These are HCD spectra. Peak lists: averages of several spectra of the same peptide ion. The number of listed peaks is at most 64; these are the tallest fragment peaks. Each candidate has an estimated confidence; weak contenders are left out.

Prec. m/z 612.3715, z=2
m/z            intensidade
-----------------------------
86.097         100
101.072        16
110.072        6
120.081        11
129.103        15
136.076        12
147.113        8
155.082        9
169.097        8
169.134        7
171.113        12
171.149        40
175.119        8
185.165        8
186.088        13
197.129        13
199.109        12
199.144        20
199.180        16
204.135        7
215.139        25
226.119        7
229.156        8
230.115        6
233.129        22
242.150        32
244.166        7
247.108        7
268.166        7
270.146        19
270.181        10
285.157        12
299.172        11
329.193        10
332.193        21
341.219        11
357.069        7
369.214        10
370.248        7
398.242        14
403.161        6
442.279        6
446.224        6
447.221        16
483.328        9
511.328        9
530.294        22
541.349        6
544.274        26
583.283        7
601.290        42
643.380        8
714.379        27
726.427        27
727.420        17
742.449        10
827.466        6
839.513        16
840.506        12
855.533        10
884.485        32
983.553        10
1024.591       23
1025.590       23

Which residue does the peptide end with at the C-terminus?
Lysine [K].

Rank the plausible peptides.
- TPAVIVLPTGAGK (prob. 0.99)

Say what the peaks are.
Imm-L/I 86.10, a3 242.15, y6 530.29, y4 332.19, b3 270.15, y1-H2O 129.10, int GAG 186.09, b2 199.11, a2 171.11, a4 341.22, y9 855.53, b4 369.21, y8 742.45, y7 643.38, y1 147.11, int PAV 268.17, y2 204.14, int TGA 230.12

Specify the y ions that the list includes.
y1, y2, y4, y6, y7, y8 and y9.

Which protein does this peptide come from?
Putative DNA repair helicase RadD (radD, P33919), residues 25 to 37.